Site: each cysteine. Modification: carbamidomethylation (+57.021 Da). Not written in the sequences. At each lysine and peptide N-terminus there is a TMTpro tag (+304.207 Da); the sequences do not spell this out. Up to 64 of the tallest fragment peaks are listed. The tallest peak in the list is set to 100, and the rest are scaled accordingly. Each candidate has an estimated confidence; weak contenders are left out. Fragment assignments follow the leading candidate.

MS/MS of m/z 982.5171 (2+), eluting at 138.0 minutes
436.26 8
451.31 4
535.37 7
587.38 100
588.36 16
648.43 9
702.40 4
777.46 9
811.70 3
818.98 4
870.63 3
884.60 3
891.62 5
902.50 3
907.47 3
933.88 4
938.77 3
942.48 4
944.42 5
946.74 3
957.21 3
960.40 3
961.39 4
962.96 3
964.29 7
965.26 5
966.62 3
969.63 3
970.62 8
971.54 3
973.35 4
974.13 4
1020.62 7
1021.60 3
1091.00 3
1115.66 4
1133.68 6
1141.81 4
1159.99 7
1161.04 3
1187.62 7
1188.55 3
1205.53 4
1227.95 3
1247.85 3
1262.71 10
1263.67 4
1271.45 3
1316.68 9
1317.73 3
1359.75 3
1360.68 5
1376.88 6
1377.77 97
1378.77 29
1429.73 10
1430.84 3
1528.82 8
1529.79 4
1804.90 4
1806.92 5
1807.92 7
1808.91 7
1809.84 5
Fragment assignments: 587.38 = y5 | 702.40 = y6 +D | 1187.62 = y10 | 1316.68 = y11 +E | 1429.73 = y12 +I | 436.26 = b1 +M | 535.37 = b2 +V | 648.43 = b3 +I | 777.46 = b4 +E | 891.62 = b5 +N | 1020.62 = b6 +E | 1133.68 = b7 +L | 1262.71 = b8 +E | 1377.77 = b9 +D | 1115.66 = b7-H2O | 1359.75 = b9-H2O | 1360.68 = b9-NH3 | 588.36 = y5 isotope | 1021.60 = b6 isotope | 1188.55 = y10 isotope | 1263.67 = b8 isotope | 1317.73 = y11 isotope | 1378.77 = b9 isotope | 1430.84 = y12 isotope
Interpretation: MVIENELEDPAIMR (prob. 99%)
Modifications: only the fixed ones
Calculated mass: 1963.0079 Da
Bond coverage: 9 of 13
Protein's organism: Homo sapiens
Observed mass: 1963.020 Da

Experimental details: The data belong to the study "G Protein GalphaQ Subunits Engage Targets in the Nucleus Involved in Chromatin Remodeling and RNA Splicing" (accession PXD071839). Sample species: Homo sapiens. Sample conditions: strain: HEK293A; material: cells; extract: streptavidin pulldown of biotinylated proteins; multiplexed conditions: Galphaq(Q209L)-TurboID, Galphaq(wild type)-TurboID, TurboID-CaaX control. Protein digestion was performed with trypsin. These are CID spectra acquired on Orbitrap Fusion. Fragment m/z values are accurate only to about 0.5.